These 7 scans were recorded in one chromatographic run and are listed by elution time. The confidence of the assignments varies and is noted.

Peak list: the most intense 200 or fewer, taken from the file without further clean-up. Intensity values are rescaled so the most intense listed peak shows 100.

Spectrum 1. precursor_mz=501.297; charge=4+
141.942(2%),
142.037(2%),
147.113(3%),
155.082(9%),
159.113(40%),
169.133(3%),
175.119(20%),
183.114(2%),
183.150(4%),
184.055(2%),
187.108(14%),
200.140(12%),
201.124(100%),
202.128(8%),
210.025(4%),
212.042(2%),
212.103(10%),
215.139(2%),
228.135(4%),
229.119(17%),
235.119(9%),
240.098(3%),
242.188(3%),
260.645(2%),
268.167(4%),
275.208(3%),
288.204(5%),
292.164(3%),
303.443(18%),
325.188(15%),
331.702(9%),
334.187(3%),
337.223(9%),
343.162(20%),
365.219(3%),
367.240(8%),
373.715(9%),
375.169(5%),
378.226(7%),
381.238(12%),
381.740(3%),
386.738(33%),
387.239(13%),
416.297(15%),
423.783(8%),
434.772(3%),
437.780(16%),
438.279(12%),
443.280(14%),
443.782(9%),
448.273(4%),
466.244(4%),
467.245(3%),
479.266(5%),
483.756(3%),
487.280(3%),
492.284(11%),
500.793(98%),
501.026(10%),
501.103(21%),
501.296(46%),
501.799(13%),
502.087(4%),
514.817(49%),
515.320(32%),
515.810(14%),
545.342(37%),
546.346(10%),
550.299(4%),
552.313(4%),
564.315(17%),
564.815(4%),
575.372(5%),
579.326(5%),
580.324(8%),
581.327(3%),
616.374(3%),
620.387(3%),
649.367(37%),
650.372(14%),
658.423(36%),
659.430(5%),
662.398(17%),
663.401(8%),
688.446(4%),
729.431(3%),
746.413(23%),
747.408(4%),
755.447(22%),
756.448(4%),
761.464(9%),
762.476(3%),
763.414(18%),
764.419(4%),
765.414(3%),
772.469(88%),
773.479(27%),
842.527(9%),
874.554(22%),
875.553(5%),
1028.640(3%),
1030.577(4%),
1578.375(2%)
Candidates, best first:
1. SVLKPHVLPGPINPNYKK at M+1 (99%)
Peak assignments: 147.113 y1; 159.113 a2; 187.108 b2; 268.167 internal LPG; 275.208 y2; 325.188 y5++; 331.702 b6++; 334.187 internal PHV; 365.219 internal LPGP; 375.169 internal PNY; 381.238 b7++; 381.740 b7++ iso1; 437.780 b8++; 438.279 b8++ iso1; 479.266 internal PGPIN; 487.280 y8++; 514.817 b10++; 515.320 b10++ iso1; 552.313 y4; 564.315 y10++; 564.815 y10++ iso1; 649.367 y5; 650.372 y5 iso1; 662.398 b6; 663.401 b6 iso1; 761.464 b7; 763.414 y6; 764.419 y6 iso1; 874.554 b8; 875.553 b8 iso1; 1030.577 y9

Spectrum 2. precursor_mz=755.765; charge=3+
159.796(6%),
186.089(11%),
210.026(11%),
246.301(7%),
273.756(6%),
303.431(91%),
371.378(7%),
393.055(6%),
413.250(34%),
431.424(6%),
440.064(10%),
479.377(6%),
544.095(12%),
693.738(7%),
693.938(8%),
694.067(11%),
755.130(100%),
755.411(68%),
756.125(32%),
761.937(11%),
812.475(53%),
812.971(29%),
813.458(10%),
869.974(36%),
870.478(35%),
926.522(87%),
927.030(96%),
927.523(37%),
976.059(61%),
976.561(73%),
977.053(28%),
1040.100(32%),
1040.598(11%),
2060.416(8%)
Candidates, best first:
1. GQKVLDTGSPIRIPVGAETLGR at M+1 (90%)
Peak assignments: 186.089 b2; 413.250 b4; 693.738 y20+++; 694.067 y20+++ iso1; 761.937 y15++; 812.475 y16++; 812.971 y16++ iso1; 869.974 y17++; 870.478 y17++ iso1; 926.522 y18++; 927.030 y18++ iso1; 976.059 y19++; 976.561 y19++ iso1; 1040.100 y20++; 1040.598 y20++ iso1

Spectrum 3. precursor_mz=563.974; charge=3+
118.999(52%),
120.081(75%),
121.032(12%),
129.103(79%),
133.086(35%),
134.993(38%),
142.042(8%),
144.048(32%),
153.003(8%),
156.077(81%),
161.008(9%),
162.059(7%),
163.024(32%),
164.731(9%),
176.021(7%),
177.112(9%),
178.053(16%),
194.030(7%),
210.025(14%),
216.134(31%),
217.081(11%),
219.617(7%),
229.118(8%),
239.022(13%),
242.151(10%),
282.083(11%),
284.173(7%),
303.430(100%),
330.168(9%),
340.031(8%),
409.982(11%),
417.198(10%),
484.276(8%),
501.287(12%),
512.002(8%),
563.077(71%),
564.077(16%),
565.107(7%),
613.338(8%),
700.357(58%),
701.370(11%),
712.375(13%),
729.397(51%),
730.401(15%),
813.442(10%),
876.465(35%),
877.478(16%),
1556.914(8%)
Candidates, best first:
1. KMLQLDFLSELSKH at M+1 (99%)
Peak assignments: 120.081 F immonium; 156.077 y1; 284.173 y2; 330.168 internal LSE; 417.198 internal SELS; 501.287 b4; 613.338 y5; 700.357 y6; 712.375 b6-NH3; 729.397 b6; 730.401 b6 iso1; 813.442 y7; 876.465 b7

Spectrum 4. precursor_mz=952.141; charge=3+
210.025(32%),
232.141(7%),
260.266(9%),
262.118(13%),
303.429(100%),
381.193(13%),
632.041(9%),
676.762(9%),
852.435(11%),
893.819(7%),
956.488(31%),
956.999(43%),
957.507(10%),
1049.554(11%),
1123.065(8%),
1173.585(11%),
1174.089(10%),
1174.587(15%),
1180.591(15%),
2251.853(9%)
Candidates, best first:
1. GFGFVTFADPANVNHVLQSGPHTLDGR at M+1 (90%)
Peak assignments: 232.141 y2; 262.118 b3; 852.435 y8; 956.488 y18++; 1123.065 y21++; 1173.585 y22++; 1174.089 y22++ iso1; 1174.587 y22++ iso2; 1180.591 y11

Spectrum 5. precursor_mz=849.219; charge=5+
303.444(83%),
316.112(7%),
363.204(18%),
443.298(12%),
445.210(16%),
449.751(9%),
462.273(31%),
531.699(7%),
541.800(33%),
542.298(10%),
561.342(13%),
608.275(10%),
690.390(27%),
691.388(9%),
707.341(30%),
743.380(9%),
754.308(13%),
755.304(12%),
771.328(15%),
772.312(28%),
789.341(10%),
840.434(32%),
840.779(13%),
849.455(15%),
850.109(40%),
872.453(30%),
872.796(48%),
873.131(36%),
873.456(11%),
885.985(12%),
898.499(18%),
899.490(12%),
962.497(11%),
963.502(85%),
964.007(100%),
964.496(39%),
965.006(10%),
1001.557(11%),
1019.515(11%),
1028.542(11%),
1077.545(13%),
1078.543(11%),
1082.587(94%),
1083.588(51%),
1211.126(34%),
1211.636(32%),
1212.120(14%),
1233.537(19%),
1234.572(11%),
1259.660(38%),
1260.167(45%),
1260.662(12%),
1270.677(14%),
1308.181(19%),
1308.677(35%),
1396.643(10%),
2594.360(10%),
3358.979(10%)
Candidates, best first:
1. SNDGNTSIPEFAYVMPPPAVVEPTLESQSTPSPTEQPAKK at M+1 (90%)
Peak assignments: 363.204 internal PPPA; 443.298 y4; 445.210 internal PEFA; 449.751 y8++; 462.273 internal PPPAV; 541.800 y10++; 542.298 y10++ iso1; 561.342 internal PPPAVV; 608.275 internal PEFAY; 707.341 internal PEFAYV; 743.380 y14++; 771.328 b8-H2O; 772.312 b8-NH3; 789.341 b8; 872.453 y25+++; 872.796 y25+++ iso1; 873.131 y25+++ iso2; 898.499 y8; 963.502 y18++; 964.007 y18++ iso1; 1019.515 y19-NH3++; 1077.545 y20++; 1082.587 y10; 1083.588 y10 iso1; 1211.126 y23++; 1211.636 y23++ iso1; 1233.537 b12; 1259.660 y24++; 1260.167 y24++ iso1; 1260.662 y24++ iso2; 1270.677 y12; 1308.181 y25++; 1308.677 y25++ iso1

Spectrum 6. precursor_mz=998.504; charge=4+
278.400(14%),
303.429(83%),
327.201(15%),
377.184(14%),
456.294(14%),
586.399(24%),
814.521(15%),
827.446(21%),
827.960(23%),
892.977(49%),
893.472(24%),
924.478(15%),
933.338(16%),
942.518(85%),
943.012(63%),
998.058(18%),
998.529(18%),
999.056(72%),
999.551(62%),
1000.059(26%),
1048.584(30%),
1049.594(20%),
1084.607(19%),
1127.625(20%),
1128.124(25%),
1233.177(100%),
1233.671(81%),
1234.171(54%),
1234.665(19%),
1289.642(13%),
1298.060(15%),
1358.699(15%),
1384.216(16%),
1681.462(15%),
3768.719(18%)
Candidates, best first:
1. TQFMMLWDGLSTNPNSAVIVMGATNRPQDLDKAIVR at M+1 (50%)
2. TQFMMLWDGLSTN(deam)PNSAVIVMGATNRPQDLDKAIVR (35%)
Deamidation and a 13C precursor both add about 1 Da.
Peak assignments (top candidate): 377.184 b3; 586.399 y5; 814.521 y7; 827.446 y15++; 892.977 y16++; 893.472 y16++ iso1; 942.518 y17++; 943.012 y17++ iso1; 1048.584 y19++; 1127.625 y21++; 1128.124 y21++ iso1; 1233.177 y23++; 1233.671 y23++ iso1; 1234.171 y23++ iso2; 1234.665 y23++ iso3; 1384.216 y26++

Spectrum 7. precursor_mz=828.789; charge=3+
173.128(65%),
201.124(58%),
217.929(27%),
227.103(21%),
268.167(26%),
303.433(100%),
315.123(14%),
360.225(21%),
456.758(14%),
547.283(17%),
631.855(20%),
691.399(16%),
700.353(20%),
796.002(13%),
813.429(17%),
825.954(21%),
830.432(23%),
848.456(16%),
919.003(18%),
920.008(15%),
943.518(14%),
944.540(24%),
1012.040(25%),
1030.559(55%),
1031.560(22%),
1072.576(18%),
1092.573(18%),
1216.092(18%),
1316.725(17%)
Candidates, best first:
1. TVLEADALVAAIDGISLDQVQAAAK at M+2 (90%)
Peak assignments: 173.128 a2; 201.124 b2; 360.225 y4; 700.353 b7; 813.429 b8; 830.432 y8; 919.003 y19-NH3++; 943.518 y9; 1012.040 y21-NH3++; 1030.559 y10; 1031.560 y10 iso1

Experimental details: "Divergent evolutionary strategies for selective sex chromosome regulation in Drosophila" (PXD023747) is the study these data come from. The sample analysed here came from Drosophila virilis. The study asks how the dosage compensation complex selects X-chromosome binding sites in Drosophila virilis compared with D. melanogaster. FLAG-tagged virilis MSL2 was affinity-purified and its interacting proteins identified by label-free mass spectrometry against FLAG-only control pull-downs, with 4 biological replicates each. Digestion enzyme: trypsin. Fragmentation was carried out by HCD, with Q Exactive HF as the instrument.